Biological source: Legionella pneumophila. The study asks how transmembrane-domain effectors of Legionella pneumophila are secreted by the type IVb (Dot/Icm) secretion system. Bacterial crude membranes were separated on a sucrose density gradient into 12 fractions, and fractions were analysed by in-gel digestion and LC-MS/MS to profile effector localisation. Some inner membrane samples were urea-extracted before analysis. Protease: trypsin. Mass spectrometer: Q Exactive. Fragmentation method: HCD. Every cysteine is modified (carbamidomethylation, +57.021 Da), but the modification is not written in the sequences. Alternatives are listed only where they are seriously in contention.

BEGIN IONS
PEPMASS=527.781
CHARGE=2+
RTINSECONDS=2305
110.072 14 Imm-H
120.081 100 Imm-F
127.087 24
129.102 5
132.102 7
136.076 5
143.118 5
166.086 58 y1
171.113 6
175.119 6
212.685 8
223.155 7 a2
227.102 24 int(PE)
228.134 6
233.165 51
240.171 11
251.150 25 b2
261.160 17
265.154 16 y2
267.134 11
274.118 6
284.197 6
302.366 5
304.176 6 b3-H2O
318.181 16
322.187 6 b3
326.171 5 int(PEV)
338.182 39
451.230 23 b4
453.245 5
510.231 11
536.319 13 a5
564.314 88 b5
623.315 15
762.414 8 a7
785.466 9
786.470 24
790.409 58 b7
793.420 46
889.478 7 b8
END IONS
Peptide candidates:
1. HLAELPEVF (0.99)
Modified residues: none | Elemental formula: C50H75N11O14 | Monoisotopic mass: 1053.5495 Da | Intensity explained: 57% | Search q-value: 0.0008 | Source protein: Chaperone SurA (surA, Q5ZYR3) | Protein's organism: Legionella pneumophila | Observed mass: 1053.547 Da